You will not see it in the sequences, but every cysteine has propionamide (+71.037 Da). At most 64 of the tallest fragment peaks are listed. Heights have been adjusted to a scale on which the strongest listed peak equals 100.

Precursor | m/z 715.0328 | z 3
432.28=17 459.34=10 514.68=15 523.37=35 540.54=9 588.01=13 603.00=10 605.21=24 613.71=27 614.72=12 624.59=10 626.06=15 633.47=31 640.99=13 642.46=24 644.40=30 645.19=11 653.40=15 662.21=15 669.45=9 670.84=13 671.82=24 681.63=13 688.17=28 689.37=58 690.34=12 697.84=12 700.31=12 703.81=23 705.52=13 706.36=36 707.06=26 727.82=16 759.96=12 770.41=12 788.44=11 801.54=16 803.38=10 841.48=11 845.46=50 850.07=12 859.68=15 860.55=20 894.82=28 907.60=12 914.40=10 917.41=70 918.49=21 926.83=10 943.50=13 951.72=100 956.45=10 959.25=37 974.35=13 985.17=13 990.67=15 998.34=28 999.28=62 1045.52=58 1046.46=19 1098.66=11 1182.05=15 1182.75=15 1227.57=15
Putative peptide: LQIGEKTTGGLGAGGNPEMGQK - 0.99
Mods: none
Molecular formula: C89H151N27O32S
Calculated monoisotopic mass: 2142.0739 Da
Precursor mass error: +1.2 ppm
Explained intensity: 42%
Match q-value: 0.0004
Source protein: Cell division protein FtsZ (ftsZ, A0A2A5T9U2)
Ion assignments: 951.72 is y20++, 917.41 is y9, 999.28 is b21++, 689.37 is y6, 1045.52 is y11, 523.37 is y11++, 633.47 is b14-H2O++, 642.46 is b14++, 918.49 is y9 13C, 860.55 is y8, 1046.46 is y11 13C, 727.82 is b16++, 670.84 is b15++, 770.41 is b7, 690.34 is y6 13C, 1098.66 is b11, 803.38 is y7, 669.45 is b6

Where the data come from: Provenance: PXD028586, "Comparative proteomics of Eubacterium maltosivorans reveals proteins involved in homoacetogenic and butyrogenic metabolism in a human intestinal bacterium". The sample comes from Eubacterium maltosivorans. Sample conditions: material: cells; time: late exponential phase. The protein sample was treated with trypsin for digestion. Setup: LTQ Orbitrap, CID. Fragment tolerance: 0.5 m/z.